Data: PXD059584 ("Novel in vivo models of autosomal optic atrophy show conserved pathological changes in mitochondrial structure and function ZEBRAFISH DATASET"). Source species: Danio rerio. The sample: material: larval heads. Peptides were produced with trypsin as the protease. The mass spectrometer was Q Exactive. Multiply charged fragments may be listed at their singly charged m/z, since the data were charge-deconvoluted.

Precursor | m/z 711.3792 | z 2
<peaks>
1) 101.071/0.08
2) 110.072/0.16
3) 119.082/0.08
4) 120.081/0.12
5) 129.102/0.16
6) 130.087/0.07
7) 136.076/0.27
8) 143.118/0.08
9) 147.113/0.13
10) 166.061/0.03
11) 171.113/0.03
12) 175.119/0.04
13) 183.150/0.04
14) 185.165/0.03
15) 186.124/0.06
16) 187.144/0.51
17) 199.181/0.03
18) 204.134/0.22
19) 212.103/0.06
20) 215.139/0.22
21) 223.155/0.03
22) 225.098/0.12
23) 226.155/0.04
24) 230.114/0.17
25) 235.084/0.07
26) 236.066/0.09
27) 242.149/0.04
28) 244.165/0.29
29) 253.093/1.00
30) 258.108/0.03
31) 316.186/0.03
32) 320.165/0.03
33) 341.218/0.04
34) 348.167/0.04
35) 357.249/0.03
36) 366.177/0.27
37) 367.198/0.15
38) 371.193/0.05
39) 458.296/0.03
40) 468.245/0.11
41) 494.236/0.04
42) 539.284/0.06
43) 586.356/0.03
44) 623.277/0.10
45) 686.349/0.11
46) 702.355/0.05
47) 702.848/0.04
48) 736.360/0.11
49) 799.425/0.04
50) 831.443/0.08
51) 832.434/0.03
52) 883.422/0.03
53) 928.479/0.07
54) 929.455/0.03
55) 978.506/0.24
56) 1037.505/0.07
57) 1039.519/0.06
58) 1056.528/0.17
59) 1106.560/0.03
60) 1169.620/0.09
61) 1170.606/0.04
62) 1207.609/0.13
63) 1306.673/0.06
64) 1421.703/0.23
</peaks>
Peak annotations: y1+ (147.113), y2+ (244.165), y3+ (357.249), y4+ (458.296), y5+ (586.356), y7+ (831.443), y8+ (978.506), y9+ (1106.560), y10+ (1207.609), b2+ (215.139), b3+ (316.186), y1-H2O+ (129.102), y1-NH3+ (130.087), y2-H2O+ (226.155), a2+ (187.144), imm Q (101.071), imm F (120.081)
Peptide: TLTQFNMQTLPK
Assignment confidence: near certain
Modifications: none | Molecular formula: C63H104N16O19S | Calculated mass: 1420.7384 Da | Error: +3.8 ppm | Bonds covered: 9 of 11 | From protein: Eukaryotic translation initiation factor 3 subunit D (eif3d, Q6TH15) | Stretches of unproven order: T1-L2, N6-M7